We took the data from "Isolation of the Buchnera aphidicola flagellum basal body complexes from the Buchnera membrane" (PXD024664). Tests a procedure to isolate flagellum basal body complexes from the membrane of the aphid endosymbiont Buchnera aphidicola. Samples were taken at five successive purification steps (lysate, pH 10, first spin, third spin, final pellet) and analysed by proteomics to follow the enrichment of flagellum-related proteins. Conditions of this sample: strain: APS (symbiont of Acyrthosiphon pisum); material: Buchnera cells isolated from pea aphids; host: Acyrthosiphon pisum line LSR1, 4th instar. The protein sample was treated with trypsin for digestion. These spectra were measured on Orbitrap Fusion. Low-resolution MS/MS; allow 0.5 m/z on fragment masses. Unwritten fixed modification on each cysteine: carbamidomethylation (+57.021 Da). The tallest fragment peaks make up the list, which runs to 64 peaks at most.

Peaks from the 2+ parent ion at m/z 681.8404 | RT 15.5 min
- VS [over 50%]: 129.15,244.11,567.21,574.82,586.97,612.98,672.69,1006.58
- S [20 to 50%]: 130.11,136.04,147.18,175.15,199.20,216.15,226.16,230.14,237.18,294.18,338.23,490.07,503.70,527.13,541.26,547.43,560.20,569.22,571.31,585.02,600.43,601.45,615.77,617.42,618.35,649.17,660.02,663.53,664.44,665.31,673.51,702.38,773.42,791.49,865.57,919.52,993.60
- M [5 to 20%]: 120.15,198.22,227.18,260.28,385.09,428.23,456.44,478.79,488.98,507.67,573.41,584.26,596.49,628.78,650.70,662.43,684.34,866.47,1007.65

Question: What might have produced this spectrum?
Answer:
1) ENISKEDAESLK (0.99)

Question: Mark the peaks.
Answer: y1 = 147.18, y2 = 260.28, y5 = 547.43, y6 = 662.43, y7 = 791.49, y8 = 919.52, y9 = 1006.58, y11²⁺ = 617.42, b2 = 244.11, y1-H2O = 129.15, y7-H2O = 773.42, b2-H2O = 226.16, b6-NH3 = 684.34, a2 = 216.15, parent-H2O²⁺ = 672.69, y9 13C = 1007.65

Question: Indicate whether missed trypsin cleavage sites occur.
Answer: The enzyme failed to cut after K5, giving a count of 1.

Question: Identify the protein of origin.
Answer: Large ribosomal subunit protein bL12 (rplL, P57147), residues 98 to 109.